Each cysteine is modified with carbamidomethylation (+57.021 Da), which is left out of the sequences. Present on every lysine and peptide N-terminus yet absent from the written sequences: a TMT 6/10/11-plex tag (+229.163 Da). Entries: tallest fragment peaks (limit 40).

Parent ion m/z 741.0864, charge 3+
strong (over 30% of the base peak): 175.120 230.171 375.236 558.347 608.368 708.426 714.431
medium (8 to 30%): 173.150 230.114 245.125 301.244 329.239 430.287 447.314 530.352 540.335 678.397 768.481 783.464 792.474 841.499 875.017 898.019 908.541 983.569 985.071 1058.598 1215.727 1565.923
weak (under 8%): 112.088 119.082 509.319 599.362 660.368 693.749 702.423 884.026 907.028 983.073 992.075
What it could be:
#1 VTQPLGT(ph)PTKAVDLSR 0.99
Elemental formula: C89[13C]8H168N23[15N]2O31P | Monoisotopic mass: 2220.2285 Da | Share of listed intensity explained: 82% | Cleavages seen: 9 of 15 | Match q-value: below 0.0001 | Residues the ladder does not order: P4-L5, G6-T7, P8-T9, A11-D13, L14-S15
Assignments: 175.120 -> y1+; 375.236 -> y3+; 660.368 -> y6+; 509.319 -> y7++; 1215.727 -> y9+; 608.368 -> y9++; 329.239 -> b1+; 430.287 -> b2+; 558.347 -> b3+; 768.481 -> b5+; 245.125 -> y2-NH3+; 599.362 -> y9-H2O++; 678.397 -> y11-H3PO4++; 1565.923 -> y13-H3PO4+; 783.464 -> y13-H3PO4++; 898.019 -> y15-H3PO4++; 540.335 -> b3-H2O+; 908.541 -> b7-H3PO4+; 875.017 -> b13-H3PO4++; 301.244 -> a1+; 530.352 -> a3+; 708.426 -> parent-H3PO4+++; 230.114 -> internal TQ; 841.499 -> internal PTKAVD; 112.088 -> R-NH3 immonium; 230.171 -> whole tag

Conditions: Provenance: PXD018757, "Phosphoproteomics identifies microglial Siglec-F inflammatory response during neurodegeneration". Sample origin: Mus musculus. The sample: method: TMT labelled, phosphopeptide enrichment, LC-MS/MS. The proteins underwent trypsin digestion. Fragmentation method: HCD.